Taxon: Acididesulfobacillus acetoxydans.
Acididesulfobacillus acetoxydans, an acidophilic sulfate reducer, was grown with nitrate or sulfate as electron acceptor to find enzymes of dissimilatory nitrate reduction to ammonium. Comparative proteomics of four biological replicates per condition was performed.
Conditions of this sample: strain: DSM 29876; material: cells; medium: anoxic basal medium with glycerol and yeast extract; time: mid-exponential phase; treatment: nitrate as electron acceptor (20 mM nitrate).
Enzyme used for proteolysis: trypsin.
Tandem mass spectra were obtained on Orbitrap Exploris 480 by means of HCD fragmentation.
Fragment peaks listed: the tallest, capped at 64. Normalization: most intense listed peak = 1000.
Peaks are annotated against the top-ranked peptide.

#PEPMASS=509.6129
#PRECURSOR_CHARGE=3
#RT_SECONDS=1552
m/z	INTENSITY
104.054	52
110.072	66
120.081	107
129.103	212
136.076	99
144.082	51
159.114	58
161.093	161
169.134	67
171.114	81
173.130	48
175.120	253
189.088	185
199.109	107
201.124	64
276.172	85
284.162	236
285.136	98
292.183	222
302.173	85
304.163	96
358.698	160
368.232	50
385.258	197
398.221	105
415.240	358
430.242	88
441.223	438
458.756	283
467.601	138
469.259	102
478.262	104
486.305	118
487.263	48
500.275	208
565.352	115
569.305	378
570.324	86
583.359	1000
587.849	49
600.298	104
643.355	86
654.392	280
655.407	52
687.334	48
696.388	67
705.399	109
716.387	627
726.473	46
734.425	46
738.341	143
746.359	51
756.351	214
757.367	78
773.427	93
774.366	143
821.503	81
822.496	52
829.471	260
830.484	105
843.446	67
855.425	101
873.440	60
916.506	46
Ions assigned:
  175.120 y1 +R
  385.258 y3 +PL
  486.305 y4 +T
  583.359 y5 +P
  292.183 y5(2+)
  654.392 y6 +A
  285.136 b2 +FH
  398.221 b3 +L
  469.259 b4 +A
  600.298 b5 +M
  687.334 b6 +S
  774.366 b7 +S
  873.440 b8 +V
  368.232 y3-NH3
  565.352 y5-H2O
  756.351 b7-H2O
  855.425 b8-H2O
  104.054 imm(M)
  110.072 imm(H)
  120.081 imm(F)
Matches:
1. FHLAMSSVAPTPLR	0.99
Molecular formula: C69H111N19O18S; Theoretical neutral mass: 1525.8075 Da; Mass error: +6.1 ppm; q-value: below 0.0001